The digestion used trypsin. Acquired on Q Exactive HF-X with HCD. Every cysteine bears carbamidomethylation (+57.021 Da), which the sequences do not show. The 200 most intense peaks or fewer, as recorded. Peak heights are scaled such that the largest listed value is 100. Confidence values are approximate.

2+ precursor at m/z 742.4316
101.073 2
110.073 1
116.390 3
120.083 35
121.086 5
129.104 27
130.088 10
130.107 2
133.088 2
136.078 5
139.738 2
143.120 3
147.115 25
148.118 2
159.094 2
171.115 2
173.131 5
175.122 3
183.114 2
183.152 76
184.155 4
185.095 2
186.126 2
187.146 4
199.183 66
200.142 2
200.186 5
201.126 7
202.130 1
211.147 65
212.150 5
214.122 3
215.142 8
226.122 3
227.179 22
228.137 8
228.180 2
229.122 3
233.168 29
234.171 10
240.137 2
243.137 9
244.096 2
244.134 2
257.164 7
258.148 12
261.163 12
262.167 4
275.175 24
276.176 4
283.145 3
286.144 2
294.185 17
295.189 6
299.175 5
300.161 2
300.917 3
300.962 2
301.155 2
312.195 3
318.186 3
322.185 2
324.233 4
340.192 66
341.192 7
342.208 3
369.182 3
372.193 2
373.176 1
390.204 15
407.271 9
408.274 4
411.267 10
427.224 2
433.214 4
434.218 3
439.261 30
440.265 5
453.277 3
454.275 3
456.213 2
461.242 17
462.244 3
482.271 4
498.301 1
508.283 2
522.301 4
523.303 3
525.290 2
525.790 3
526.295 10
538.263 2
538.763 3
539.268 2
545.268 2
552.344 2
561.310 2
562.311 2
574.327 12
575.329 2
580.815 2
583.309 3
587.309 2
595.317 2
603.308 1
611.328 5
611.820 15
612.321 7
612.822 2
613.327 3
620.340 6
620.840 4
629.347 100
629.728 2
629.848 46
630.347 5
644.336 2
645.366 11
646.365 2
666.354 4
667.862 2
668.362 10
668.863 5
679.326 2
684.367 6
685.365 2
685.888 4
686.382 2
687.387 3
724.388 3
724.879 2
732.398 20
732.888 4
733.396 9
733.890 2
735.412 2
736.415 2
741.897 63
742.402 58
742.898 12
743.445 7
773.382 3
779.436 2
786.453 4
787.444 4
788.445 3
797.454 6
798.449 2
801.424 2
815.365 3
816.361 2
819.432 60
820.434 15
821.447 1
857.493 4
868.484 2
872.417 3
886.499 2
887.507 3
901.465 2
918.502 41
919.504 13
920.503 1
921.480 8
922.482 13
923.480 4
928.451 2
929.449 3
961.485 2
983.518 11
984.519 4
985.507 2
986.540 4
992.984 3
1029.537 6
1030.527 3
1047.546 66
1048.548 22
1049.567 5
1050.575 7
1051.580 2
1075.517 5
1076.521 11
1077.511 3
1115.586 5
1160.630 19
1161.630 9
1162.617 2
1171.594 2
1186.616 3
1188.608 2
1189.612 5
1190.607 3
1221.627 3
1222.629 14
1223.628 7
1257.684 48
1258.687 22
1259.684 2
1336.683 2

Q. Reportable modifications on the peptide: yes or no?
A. No modifications to list.

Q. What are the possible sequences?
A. IIPLEVSSALADQK 0.99

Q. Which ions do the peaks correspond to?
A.
629.347 y(12)++
183.152 int. IP-CO
340.192 int. PLE
1047.546 y(10)
199.183 a(2)
211.147 int. IP
819.432 y(8)
1257.684 y(12)
629.848 y(12)++ iso1
918.502 y(9)
439.261 int. PLEV
129.104 y(1)-H2O
147.115 y(1)
275.175 y(2)
1048.548 y(10) iso1
227.179 b(2)
1258.687 y(12) iso1
732.398 y(7)
1160.630 y(11)
461.242 y(4)
820.434 y(8) iso1
390.204 y(3)
919.504 y(9) iso1
574.327 y(5)
258.148 y(2)-NH3
645.366 y(6)
130.088 y(1)-NH3
526.295 int. PLEVS
1161.630 y(11) iso1
243.137 int. LE
733.396 y(7) iso1
215.142 int. LE-CO
341.192 int. PLE iso1
257.164 y(2)-H2O
201.126 int. EV-CO
620.340 y(12)-H2O++
1029.537 y(10)-H2O
440.265 int. PLEV iso1
200.186 a(2) iso1
212.150 int. IP iso1
630.347 y(12)++ iso2
184.155 int. IP-CO iso1
324.233 b(3)
276.176 y(2) iso1
685.888 y(13)++
620.840 y(12)-H2O++ iso1
342.208 int. LEV
453.277 int. IPLE
613.327 int. PLEVSS
1030.527 y(10)-NH3
229.122 int. EV
462.244 y(4) iso1
148.118 y(1) iso1
101.073 Q immonium
646.365 y(6) iso1
130.107 y(1)-H2O iso1
1259.684 y(12) iso2
228.180 b(2) iso1
801.424 y(8)-H2O
244.096 int. DQ
575.329 y(5) iso1
372.193 y(3)-H2O
300.161 int. LAD
580.815 y(11)++
920.503 y(9) iso2
202.130 int. EV-CO iso1
373.176 y(3)-NH3

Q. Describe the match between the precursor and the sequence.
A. The expected m/z is 742.4220, making the error +13.0 ppm.

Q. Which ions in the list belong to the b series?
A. b2 and b3.

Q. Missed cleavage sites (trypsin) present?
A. None present.

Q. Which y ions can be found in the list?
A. y1, y2, y3, y4, y5, y6, y7, y8, y9, y10, y11, y12 and y13.